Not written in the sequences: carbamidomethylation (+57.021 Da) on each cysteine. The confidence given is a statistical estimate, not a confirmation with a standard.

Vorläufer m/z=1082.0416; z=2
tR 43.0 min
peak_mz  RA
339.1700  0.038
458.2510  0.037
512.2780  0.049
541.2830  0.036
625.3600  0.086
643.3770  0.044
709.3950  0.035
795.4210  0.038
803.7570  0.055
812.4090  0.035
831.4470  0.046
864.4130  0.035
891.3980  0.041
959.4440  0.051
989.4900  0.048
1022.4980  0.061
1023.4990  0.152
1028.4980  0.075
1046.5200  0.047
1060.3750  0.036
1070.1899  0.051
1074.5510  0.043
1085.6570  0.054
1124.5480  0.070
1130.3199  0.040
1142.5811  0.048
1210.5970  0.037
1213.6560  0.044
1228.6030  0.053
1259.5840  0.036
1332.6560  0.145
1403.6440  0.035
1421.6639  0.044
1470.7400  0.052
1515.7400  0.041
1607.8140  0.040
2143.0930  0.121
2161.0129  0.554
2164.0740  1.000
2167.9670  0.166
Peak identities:
y10: 1022.50
y12: 1332.66
b6: 643.38
b8: 831.45
b11: 1228.60
b13: 1470.74
b19++: 1023.50
b5-H2O: 512.28
b6-H2O: 625.36
b11-H2O: 1210.60
First choice: LSLESLTSYFSIESSTKGDV [fairly high, 90%]
Mods: none
Theoretical neutral mass: 2162.0631 Da
Share of listed intensity explained: 19%
Backbone bonds with an ion: 6 of 19
Protein's organism: Homo sapiens
Residues the ladder does not order: L1-L6, T7-S8, Y9-F10, I12-E13, S14-D19

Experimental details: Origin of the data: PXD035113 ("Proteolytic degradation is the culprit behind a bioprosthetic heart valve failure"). The sample under study is from Homo sapiens. Leaflet tissue homogenised in T-PER with protease inhibitors, acetone precipitation, urea, DTT/iodoacetamide, trypsin digestion, C18 ZipTip desalting; nanoUHPLC C18 (Bruker Fifteen column), timsTOF Pro DDA-PASEF, positive mode. Protease for the digest: trypsin.